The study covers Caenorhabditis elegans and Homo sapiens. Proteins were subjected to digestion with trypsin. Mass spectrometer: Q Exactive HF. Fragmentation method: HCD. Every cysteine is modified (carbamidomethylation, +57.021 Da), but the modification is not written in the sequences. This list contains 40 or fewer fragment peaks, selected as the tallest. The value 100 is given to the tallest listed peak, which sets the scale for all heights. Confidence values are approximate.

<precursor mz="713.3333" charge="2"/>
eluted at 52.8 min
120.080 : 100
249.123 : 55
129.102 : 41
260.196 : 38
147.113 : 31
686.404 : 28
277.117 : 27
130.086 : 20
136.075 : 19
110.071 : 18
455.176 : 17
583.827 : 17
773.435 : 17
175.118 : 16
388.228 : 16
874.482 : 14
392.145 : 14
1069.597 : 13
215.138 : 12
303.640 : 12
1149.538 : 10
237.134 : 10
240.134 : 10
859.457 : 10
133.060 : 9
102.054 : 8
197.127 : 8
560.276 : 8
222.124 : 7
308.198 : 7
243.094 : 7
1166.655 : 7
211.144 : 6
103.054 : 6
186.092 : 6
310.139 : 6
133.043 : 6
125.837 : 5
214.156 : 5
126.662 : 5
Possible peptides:
1. FEDCTSPETVIK (99%)
Modifications: only the fixed ones | Precursor mass error: +1.9 ppm | Matched intensity: 61% | Backbone bonds with an ion: 7 of 11 | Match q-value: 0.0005 | From protein: ATP-dependent RNA helicase DHX8 (DHX8, Q14562) | Position in protein: 648-659 | Neutral mass: 1424.652 Da
Fragment annotation:
| m/z | ion |
|---|---|
| 120.080 | imm(F) |
| 249.123 | a2 |
| 129.102 | y1-18 |
| 260.196 | y2 |
| 147.113 | y1 |
| 686.404 | y6 |
| 277.117 | b2 |
| 130.086 | y1-17 |
| 773.435 | y7 |
| 874.482 | y8 |
| 392.145 | b3 |
| 1149.538 | y10 |
| 102.054 | imm(E) |
| 133.043 | imm(C(cam)) |